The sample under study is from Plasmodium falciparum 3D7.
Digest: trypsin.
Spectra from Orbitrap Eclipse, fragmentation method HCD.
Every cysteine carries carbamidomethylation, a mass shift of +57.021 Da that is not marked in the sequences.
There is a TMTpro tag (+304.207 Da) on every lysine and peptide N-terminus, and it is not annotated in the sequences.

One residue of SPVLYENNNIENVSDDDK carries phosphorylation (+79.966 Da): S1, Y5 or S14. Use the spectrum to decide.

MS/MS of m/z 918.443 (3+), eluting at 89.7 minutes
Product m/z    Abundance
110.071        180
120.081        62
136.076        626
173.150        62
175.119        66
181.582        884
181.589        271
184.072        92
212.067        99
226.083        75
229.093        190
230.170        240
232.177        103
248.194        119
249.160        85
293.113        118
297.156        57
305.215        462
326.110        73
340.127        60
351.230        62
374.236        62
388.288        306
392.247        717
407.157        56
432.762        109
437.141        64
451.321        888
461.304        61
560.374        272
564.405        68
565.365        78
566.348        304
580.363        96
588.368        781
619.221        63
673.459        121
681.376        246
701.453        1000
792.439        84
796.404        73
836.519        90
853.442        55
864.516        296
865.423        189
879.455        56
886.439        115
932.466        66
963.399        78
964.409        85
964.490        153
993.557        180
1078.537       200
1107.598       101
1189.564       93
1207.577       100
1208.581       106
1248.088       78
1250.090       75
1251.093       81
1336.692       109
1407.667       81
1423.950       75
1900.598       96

S14 bears the modification, and the peptide is SPVLYENNNIENVS[Phospho]DDDK. It is S14, and not Y5, that fits b5+ at 864.516, b6+ at 993.557 and b7+ at 1107.598. Looking at b1+ at 392.247, b3+ at 588.368 and b4+ at 701.453, the match is with S14, not with S1.

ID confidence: 0.99
Fragment ions: y1+ (451.321), y2+ (566.348), y3+ (681.376), y4+ (796.404), y5+ (963.399), b1+ (392.247), b3+ (588.368), b4+ (701.453), b5+ (864.516), b6+ (993.557), b7+ (1107.598), y5-H3PO4+ (865.423), y6-H3PO4+ (964.490), y7-H3PO4+ (1078.537), y8-H3PO4+ (1207.577), a2+ (461.304), a3+ (560.374), a4+ (673.459), a5+ (836.519), int(NN) (229.093), int(YE) (293.113), int(YEN) (407.157), immonium Y (136.076), intact tag (305.215), y5+ isotope (964.409), y8-H3PO4+ isotope (1208.581)